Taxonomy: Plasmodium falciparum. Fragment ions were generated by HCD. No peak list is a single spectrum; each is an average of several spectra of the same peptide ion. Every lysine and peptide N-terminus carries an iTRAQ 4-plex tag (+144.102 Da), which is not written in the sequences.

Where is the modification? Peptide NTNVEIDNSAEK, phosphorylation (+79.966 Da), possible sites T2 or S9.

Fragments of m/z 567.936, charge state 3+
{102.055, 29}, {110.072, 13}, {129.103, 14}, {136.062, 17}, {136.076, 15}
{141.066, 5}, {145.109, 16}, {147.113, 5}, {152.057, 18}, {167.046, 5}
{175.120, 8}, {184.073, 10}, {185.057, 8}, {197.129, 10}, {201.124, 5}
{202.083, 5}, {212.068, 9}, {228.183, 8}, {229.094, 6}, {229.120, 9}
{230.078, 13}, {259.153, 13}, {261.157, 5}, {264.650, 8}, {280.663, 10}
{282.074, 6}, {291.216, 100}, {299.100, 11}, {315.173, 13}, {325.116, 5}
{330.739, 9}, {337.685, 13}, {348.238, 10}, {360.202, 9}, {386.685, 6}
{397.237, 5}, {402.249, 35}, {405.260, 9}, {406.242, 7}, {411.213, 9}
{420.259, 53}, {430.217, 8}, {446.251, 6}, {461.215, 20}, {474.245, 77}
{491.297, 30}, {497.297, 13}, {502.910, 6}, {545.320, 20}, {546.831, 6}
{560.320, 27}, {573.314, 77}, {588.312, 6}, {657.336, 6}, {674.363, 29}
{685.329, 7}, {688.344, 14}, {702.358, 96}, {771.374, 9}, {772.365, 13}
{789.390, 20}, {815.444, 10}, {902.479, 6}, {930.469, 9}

NTNVEIDNS(+79.97)AEK, modified at S9. Take b_3+ at 474.245, b_4+ at 573.314 and b_5+ at 702.358: this evidence fits S9 and not T2.

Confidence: very high
Peak annotations: [(291.216, "y_1+"), (702.358, "b_5+"), (474.245, "b_3+"), (573.314, "b_4+"), (420.259, "y_2+"), (402.249, "y_2-H2O+"), (491.297, "y_3+"), (674.363, "y_5-H3PO4+"), (102.055, "E immonium"), (560.320, "y_4-H3PO4+"), (789.390, "y_6-H3PO4+"), (545.320, "a_4+"), (145.109, "cleaved tag"), (315.173, "int TNV"), (337.685, "y_5-H3PO4++"), (230.078, "int DN"), (259.153, "b_1+"), (280.663, "y_4-H3PO4++"), (815.444, "b_6+"), (229.120, "int VE"), (930.469, "b_7+"), (360.202, "b_2+"), (685.329, "b_5-NH3+"), (446.251, "a_3+"), (902.479, "y_7-H3PO4+"), (201.124, "int VE-CO"), (202.083, "int DN-CO")]